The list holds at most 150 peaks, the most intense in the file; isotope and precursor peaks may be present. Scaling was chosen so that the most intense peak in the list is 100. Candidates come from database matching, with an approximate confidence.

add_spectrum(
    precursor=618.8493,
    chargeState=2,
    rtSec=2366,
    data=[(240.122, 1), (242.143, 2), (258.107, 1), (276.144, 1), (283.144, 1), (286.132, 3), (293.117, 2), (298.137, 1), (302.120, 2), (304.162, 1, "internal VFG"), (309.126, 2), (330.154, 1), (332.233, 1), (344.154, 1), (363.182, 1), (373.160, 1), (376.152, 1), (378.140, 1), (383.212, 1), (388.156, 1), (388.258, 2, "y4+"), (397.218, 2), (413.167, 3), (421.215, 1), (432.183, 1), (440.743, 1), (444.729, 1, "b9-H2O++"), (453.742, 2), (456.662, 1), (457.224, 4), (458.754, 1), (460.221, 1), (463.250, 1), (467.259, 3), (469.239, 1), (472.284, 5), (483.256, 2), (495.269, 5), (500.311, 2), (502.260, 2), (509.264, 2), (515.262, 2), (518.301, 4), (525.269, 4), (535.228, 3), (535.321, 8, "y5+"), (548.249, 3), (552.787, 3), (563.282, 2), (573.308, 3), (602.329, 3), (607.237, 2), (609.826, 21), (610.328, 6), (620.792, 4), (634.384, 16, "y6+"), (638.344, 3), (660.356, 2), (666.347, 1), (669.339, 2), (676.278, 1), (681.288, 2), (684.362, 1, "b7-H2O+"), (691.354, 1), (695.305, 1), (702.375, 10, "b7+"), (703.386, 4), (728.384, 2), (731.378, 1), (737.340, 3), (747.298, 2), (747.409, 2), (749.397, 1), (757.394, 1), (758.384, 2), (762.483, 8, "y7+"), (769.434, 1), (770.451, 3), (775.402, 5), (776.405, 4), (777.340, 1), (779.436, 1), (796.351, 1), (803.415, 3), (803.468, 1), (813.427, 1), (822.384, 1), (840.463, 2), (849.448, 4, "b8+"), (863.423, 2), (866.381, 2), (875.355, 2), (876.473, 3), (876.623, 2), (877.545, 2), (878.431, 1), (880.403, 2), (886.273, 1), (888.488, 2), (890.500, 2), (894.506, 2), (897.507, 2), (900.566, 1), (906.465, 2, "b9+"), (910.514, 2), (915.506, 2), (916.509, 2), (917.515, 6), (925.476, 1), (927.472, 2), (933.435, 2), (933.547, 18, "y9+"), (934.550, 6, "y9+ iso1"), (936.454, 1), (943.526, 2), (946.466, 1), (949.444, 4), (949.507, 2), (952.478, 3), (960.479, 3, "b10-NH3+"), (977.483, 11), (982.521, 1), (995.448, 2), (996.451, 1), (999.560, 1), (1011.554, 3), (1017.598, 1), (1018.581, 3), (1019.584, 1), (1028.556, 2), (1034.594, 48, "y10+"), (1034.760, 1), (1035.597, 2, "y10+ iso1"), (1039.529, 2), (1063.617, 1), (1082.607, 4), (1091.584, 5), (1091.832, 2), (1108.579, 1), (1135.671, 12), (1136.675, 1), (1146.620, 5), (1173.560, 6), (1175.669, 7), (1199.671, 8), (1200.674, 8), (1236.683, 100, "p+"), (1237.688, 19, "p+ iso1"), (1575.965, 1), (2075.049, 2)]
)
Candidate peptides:
1) TTTGNKVFGALK	99%
Modified residues: none
Formula: C55H93N15O17
Mass error: -2.7 ppm
Intensity explained: 43%
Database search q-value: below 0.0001
Species: Homo sapiens
Measured neutral mass: 1235.684 Da

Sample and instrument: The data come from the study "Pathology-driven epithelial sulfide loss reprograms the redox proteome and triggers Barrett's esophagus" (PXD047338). Organism(s): Homo sapiens. Sample details: material: esophageal biopsy. Enzyme: trypsin. Spectra from timsTOF Pro 2.